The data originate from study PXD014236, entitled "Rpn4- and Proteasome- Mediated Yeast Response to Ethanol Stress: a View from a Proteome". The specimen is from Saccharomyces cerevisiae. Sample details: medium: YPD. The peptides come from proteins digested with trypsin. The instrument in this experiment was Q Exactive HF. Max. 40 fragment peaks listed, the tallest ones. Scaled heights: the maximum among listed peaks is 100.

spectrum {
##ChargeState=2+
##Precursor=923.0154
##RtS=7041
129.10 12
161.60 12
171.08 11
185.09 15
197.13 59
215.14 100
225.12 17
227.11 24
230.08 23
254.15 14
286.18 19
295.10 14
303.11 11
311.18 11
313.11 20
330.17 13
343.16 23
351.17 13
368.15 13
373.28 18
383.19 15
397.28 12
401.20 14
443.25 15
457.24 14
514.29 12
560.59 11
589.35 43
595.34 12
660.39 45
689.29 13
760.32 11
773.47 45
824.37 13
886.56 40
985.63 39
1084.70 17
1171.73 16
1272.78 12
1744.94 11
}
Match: EIGDGTTSVVIIASELLK (99%)
Modifications: none
Formula: C81H141N19O29
Explained intensity: 61%
Backbone bonds with an ion: 9 of 17
Precursor neutral mass: 1844.016 Da
Annotated peaks: 373.28: y3 | 589.35: y5 | 660.39: y6 | 773.47: y7 | 886.56: y8 | 985.63: y9 | 1084.70: y10 | 1171.73: y11 | 1272.78: y12 | 129.10: y1-H2O | 225.12: b2-H2O | 215.14: a2 | 230.08: internal GDG | 286.18: internal SVV | 330.17: internal SEL | 343.16: internal IGDG | 397.28: internal VIIA | 401.20: internal IASE | 443.25: internal SELL